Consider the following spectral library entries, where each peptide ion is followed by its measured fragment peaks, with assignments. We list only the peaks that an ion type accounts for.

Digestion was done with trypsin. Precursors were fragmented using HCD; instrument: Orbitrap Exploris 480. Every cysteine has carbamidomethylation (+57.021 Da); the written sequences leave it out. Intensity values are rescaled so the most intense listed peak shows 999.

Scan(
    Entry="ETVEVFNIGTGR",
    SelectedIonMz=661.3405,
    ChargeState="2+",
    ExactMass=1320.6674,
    m_z=np.array([102.0548, 120.0806, 173.1281, 175.1182, 183.1128, 201.1228, 203.1027, 213.0867, 229.1172, 231.0965, 232.1404, 312.1544, 328.1859, 330.1661, 333.1884, 390.2091, 441.1977, 459.2070, 503.2944, 540.2679, 617.3357, 747.3796, 764.4037, 863.4727, 975.4930, 992.5144, 1091.5847]),
    i=np.array([121, 171, 75, 75, 96, 145, 94, 296, 230, 150, 59, 304, 50, 85, 114, 322, 204, 130, 139, 78, 366, 58, 999, 521, 50, 572, 204]),
    label=["a1", "imm. F", "internal TV-CO", "y1", "internal TV-H2O", "internal TV", "a2", "b2-H2O", "internal VE", "b2", "y2", "b3-H2O", "internal VEV", "b3", "y3", "y4", "b4-H2O", "b4", "y5", "b5-H2O", "y6", "y7-NH3", "y7", "y8", "y9-NH3", "y9", "y10"]
)
Conf.: 99%

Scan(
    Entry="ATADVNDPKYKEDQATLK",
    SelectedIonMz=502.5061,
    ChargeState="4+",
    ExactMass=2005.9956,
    m_z=np.array([101.0707, 129.1019, 130.0861, 136.0753, 145.0968, 147.1125, 155.0811, 159.0760, 173.0916, 187.0716, 187.1070, 215.1017, 226.1179, 226.1539, 230.0767, 260.1959, 286.1387, 288.1184, 329.1441, 361.2453, 440.9090, 444.1698, 548.2869, 550.2883, 560.3386, 588.6310, 612.3144, 651.8581, 660.8602, 675.3670, 718.3729, 766.8854, 775.3950, 804.4072, 816.4165, 824.9291, 873.9302, 882.4431, 932.5050, 1095.5638]),
    i=np.array([53, 512, 143, 137, 999, 232, 260, 137, 600, 191, 303, 100, 71, 112, 51, 71, 59, 102, 79, 60, 409, 51, 94, 225, 97, 338, 363, 54, 985, 94, 140, 154, 606, 135, 61, 330, 68, 428, 79, 117]),
    label=["imm. Q", "y1-H2O", "y1-NH3", "imm. Y", "a2", "y1", "b2-H2O", "internal AD-CO", "b2", "internal AD", "internal DV-CO", "internal DV", "b3-H2O", "internal PK", "internal ND", "y2", "internal ADV", "internal TAD", "internal DVN", "y3", "y11^3", "internal DVND", "y9^2", "y14^3", "y5", "y15^3", "y16^3", "y11-H2O^2", "y11^2", "y6", "y12^2", "y13-NH3^2", "y13^2", "y7", "y14-NH3^2", "y14^2", "y15-NH3^2", "y15^2", "y8", "y9"]
)
Conf.: 99%

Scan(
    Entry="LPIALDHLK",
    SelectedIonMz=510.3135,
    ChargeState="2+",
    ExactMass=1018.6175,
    m_z=np.array([110.0711, 129.1020, 130.0860, 147.1125, 183.1484, 211.1440, 260.1965, 453.7729, 625.3667, 696.4022, 792.4581, 809.4874, 906.5431]),
    i=np.array([108, 844, 210, 356, 550, 446, 143, 777, 108, 656, 999, 423, 191]),
    label=["imm. H", "y1-H2O", "y1-NH3", "y1", "a2", "b2", "y2", "y8^2", "y5", "y6", "y7-NH3", "y7", "y8"]
)
Conf.: 99%

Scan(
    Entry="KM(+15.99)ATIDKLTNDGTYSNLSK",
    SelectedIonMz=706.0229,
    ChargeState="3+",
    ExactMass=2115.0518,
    m_z=np.array([101.1074, 129.1020, 130.0861, 136.0754, 147.1125, 212.1387, 234.1445, 347.2293, 459.2606, 624.3185, 676.3335, 684.6927, 694.3450, 700.0220, 700.3519, 711.3691, 804.4223, 812.4194, 869.4339, 920.9669, 962.4860, 984.4658, 994.4831, 1098.5072, 1199.5521]),
    i=np.array([49, 999, 330, 810, 919, 67, 172, 47, 50, 78, 90, 201, 73, 96, 199, 86, 52, 54, 197, 151, 76, 115, 139, 131, 143]),
    label=["a1", "y1-H2O", "y1-NH3", "imm. Y", "y1", "b2-CH4SO", "y2", "y3", "b8^2", "b11^2", "b6", "parent-CH4SO^3", "y6-NH3", "parent-H2O^3", "parent-NH3^3", "y6", "b7", "y7", "y8", "y17^2", "y18-CH4SO^2", "y9", "y18^2", "y10", "y11"]
)
Conf.: 99%